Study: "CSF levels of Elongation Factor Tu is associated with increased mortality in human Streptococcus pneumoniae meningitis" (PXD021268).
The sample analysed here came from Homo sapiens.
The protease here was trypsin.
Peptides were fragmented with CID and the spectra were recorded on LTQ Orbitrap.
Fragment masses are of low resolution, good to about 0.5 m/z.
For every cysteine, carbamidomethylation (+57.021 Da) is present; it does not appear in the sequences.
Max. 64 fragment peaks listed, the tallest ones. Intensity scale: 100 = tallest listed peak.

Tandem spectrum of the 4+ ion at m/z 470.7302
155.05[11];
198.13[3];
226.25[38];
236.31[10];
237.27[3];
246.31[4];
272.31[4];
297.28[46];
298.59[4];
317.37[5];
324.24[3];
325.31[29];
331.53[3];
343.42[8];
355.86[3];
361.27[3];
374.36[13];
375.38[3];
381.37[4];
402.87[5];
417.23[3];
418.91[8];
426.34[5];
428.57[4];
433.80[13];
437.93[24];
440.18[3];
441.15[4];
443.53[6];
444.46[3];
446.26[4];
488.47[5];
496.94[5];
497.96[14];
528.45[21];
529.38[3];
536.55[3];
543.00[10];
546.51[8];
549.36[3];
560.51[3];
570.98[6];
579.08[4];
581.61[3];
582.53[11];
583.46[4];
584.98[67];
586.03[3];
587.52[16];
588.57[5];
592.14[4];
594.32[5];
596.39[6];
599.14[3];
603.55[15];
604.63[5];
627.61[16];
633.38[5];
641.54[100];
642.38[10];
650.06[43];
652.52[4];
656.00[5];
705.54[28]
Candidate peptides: {"VHQYFNVELIQPGAVK, carrying a potassium ion in place of a proton (+37.956 Da) at an undetermined site": 0.90}
Protein: Complement C3 (C3, P01024); Taxon: Homo sapiens
Marked peaks: 236.31 y5++; 246.31 y2; 317.37 y3; 374.36 y4; 375.38 y4 isotope; 528.45 b8++ or b4; 546.51 y10++; 584.98 b9++; 603.55 y11++; 641.54 b10++; 705.54 b11++